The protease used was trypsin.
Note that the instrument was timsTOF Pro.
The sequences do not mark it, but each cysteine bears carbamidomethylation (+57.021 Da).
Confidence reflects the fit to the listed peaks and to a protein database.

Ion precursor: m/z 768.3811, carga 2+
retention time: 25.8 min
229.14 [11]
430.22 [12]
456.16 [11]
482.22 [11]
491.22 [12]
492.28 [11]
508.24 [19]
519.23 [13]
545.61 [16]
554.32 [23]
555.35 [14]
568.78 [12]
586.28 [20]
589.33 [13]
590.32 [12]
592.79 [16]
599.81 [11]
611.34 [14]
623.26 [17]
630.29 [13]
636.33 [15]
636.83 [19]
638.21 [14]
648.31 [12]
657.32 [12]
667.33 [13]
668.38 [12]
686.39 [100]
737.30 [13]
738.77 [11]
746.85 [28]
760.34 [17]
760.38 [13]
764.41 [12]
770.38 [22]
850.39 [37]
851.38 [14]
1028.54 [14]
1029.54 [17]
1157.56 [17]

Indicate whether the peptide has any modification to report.
No reportable modification.

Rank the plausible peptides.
{"TYDKDNIPPLTMK": 0.99}

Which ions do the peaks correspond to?
491.22 -> b4-NH3, 492.28 -> y4, 508.24 -> b4, 589.33 -> y5, 623.26 -> b5, 636.33 -> y11++, 636.83 -> y11++ isotope, 668.38 -> y6-H2O, 686.39 -> y6, 737.30 -> b6, 850.39 -> b7, 1028.54 -> y9, 1029.54 -> y9 isotope, 1157.56 -> b10

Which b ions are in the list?
b4, b5, b6, b7 and b10.